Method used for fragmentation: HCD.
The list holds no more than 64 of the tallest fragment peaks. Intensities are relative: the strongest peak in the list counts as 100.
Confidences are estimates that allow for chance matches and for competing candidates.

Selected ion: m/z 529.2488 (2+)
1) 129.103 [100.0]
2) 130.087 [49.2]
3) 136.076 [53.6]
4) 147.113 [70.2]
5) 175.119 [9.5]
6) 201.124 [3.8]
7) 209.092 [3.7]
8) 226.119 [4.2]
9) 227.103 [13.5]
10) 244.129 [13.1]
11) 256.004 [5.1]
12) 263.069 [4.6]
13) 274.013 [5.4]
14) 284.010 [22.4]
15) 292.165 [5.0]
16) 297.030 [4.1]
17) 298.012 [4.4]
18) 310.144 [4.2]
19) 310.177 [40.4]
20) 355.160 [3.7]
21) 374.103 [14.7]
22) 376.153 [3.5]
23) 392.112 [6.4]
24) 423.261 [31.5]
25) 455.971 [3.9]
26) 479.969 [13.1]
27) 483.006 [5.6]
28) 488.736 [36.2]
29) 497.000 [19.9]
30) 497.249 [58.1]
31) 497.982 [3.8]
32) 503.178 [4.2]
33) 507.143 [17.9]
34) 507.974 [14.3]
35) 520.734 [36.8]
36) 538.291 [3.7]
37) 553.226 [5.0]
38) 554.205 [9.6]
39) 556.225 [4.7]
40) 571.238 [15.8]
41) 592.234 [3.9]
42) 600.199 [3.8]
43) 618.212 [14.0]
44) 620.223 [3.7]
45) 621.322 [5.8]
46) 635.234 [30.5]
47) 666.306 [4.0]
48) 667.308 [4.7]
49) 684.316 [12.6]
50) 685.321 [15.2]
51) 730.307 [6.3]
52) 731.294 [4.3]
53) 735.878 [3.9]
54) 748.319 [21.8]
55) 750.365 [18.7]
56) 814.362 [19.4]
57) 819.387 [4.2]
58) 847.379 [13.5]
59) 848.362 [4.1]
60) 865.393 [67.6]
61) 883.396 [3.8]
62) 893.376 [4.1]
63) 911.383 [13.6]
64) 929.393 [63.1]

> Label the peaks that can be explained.
129.10 = y1-H2O, 147.11 = y1, 865.39 = y7-CH4SO, 929.39 = y7, 497.25 = precursor-CH4SO²⁺, 136.08 = imm Y, 130.09 = y1-NH3, 310.18 = y2, 520.73 = precursor-NH3²⁺, 423.26 = y3, 635.23 = b5, 748.32 = b6, 814.36 = y6, 750.37 = y6-CH4SO, 507.14 = int DEM[+15.9949]D, 571.24 = b5-CH4SO, 685.32 = y5, 374.10 = int DEM[+15.9949]-H2O, 618.21 = b5-NH3, 911.38 = b7, 847.38 = b7-CH4SO, 227.10 = b2-NH3, 244.13 = b2, 684.32 = b6-CH4SO, 392.11 = int DEM[+15.9949], 730.31 = b6-H2O, 621.32 = y5-CH4SO, 292.17 = y2-H2O, 667.31 = y5-H2O, 263.07 = int M[+15.9949]D, 731.29 = b6-NH3, 226.12 = b2-H2O, 503.18 = b4-NH3, 893.38 = b7-H2O, 355.16 = b3-H2O, 538.29 = y4, 376.15 = int M[+15.9949]DL

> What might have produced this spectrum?
KDEM[+15.9949]DLYK
Estimated confidence: confident